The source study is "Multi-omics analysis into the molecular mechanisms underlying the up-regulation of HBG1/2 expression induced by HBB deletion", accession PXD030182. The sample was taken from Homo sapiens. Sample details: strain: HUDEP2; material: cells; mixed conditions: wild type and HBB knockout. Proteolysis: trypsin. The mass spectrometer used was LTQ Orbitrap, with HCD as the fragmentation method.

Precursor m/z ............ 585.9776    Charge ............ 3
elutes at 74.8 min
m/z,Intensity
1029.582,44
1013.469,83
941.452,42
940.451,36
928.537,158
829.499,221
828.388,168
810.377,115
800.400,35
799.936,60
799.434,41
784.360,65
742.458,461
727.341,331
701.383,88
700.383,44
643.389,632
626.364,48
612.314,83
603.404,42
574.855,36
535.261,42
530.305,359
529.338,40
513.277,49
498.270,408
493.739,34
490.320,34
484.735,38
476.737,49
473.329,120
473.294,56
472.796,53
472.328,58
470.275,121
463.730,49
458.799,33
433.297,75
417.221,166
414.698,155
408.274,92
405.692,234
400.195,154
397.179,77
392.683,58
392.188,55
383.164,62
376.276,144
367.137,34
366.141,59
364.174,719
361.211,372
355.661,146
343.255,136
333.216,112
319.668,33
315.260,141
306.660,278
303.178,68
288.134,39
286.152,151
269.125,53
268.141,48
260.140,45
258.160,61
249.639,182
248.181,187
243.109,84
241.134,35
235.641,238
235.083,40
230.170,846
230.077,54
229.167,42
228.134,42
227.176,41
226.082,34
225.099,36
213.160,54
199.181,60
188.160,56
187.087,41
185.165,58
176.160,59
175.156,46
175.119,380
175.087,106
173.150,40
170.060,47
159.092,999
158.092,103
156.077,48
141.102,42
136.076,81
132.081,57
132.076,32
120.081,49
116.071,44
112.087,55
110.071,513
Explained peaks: {"immonium H": 110.071, "immonium R-NH3": 112.087, "y1-NH3": 158.092, "immonium W": 159.092, "y1": 175.119, "internal VL-CO": 185.165, "internal LL-CO": 199.181, "internal VL": 213.160, "internal LL": 227.176, "internal LN": 228.134, "internal ND": 230.077, "intact tag": 230.170, "internal NQ": 243.109, "b2(2+)": 249.639, "internal TW-CO": 260.140, "y2-NH3": 286.152, "internal TW": 288.134, "y2": 303.178, "b3(2+)": 306.660, "a1": 333.216, "b4-NH3(2+)": 355.661, "b1": 361.211, "b4(2+)": 364.174, "internal HND": 367.137, "y3-NH3": 400.195, "b5-H2O(2+)": 405.692, "b5(2+)": 414.698, "y3": 417.221, "a2": 470.275, "b2": 498.270, "y4-NH3": 513.277, "y4": 530.305, "b3": 612.314, "y5-NH3": 626.364, "y5": 643.389, "b4": 727.341, "y6": 742.458, "b5-H2O": 810.377, "b5": 828.388, "y7": 928.537, "y8": 1029.582}
What it could be: {"[TMT6plex]-MHNDTWVLLNQR": "99%"}
Precursor mass error: +1.2 ppm
Bonds covered: 11 of 11
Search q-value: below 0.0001
Protein match: DNA dC->dU-editing enzyme APOBEC-3G (APOBEC3G, Q9HC16)
Precursor neutral mass: 1754.911 Da